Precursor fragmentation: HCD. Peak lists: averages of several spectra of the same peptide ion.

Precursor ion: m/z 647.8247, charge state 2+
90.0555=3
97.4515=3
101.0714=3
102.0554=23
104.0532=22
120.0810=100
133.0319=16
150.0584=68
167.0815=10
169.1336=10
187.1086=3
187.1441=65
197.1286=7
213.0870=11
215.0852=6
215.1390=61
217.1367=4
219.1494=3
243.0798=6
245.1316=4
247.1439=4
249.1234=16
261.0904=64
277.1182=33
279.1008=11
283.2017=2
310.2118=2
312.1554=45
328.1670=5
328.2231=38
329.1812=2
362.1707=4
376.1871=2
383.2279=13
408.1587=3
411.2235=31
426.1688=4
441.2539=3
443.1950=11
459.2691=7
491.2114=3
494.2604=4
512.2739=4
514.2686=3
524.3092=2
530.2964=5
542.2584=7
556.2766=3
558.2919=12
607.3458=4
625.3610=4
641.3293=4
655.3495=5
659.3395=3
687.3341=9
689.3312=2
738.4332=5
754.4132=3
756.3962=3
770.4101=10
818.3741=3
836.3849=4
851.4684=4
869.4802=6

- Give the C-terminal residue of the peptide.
  It is methionine (M).

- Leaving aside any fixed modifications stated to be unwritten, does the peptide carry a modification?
  No, nothing to report.

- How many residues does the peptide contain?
  The peptide is 11 residues long.

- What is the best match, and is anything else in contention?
  TIIMPVDVFEM
Est. probability: 99%
Alternatives: none found

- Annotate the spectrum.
  F immonium at 120.0810, y1 at 150.0584, a2 at 187.1441, y2-H2O at 261.0904, b2 at 215.1390, int. PVD at 312.1554, b3 at 328.2231, int. FE at 277.1182, int. PVDV at 411.2235, E immonium at 102.0554, M immonium at 104.0532, int. FE-CO at 249.1234, int. PVDVF at 558.2919, int. MPVD at 443.1950, y2 at 279.1008, b7 at 770.4101, int. PVDVFE at 687.3341, b2-H2O at 197.1286, b8 at 869.4802, int. MPV at 328.1670, y7 at 836.3849, y3 at 426.1688, b8-H2O at 851.4684, int. IM-CO at 217.1367, int. VF at 247.1439, int. DVF at 362.1707, int. IM at 245.1316, int. VF-CO at 219.1494, y7-H2O at 818.3741, b4-H2O at 441.2539, y3-H2O at 408.1587, int. DVFE at 491.2114, b3-H2O at 310.2118, int. VFE at 376.1871

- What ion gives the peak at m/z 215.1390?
  The signal at m/z 215.1390 corresponds to b2, namely the first 2 residues (TI), charge 1+.

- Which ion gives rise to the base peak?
  m/z 120.0810 corresponds to F immonium, i.e. the immonium ion of phenylalanine.